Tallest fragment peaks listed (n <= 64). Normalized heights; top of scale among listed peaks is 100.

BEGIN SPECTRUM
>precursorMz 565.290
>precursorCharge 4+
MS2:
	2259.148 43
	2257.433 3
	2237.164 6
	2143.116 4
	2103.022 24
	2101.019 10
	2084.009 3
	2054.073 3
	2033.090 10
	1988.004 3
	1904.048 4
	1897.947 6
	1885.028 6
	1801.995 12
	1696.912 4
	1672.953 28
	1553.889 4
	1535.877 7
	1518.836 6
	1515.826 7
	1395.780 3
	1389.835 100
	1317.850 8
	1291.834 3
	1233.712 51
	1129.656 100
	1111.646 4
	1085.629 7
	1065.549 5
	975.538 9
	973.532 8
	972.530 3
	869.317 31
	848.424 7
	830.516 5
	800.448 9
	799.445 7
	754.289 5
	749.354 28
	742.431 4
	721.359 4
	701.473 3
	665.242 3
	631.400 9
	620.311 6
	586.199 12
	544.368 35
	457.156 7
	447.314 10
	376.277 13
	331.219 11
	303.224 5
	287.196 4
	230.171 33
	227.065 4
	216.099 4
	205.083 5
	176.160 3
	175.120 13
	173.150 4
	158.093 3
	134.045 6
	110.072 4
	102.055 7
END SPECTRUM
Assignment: [TMT6plex]-NK[TMT6plex]ESK[TMT6plex]DPADETEAD with a sodium ion in place of a proton (+21.982 Da) (unlocalised)
Probability: 0.90
Protein's organism: Homo sapiens
Marked peaks: immonium E at 102.055 | y1 at 134.045 | y2 at 205.083 | intact tag at 230.171 | y4 at 457.156 | y5 at 586.199 | int. PADETE[Cation:Na] at 665.242 | b2 at 701.473 | b3 at 830.516 | y8 at 869.317 | b6 at 1389.835 | b9 at 1672.953 | b10 at 1801.995 | b11-18 at 1885.028 | b12 at 2054.073

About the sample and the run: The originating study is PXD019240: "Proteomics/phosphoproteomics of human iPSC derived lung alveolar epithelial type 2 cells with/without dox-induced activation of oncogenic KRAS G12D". The sample analysed here came from Homo sapiens. Sample details: strain: iPSC line with NKX2-1 GFP and SFTPC tdTomato reporters; material: iPSC-derived alveolar epithelial type 2 cells; genotype: doxycycline-inducible KRAS G12D in AAVS1; extract: whole proteome; tmt mix: doxycycline vs vehicle. The proteins had been digested by trypsin. Instrument: Q Exactive HF-X. Charge deconvolution was applied to those fragments whose charge was readable.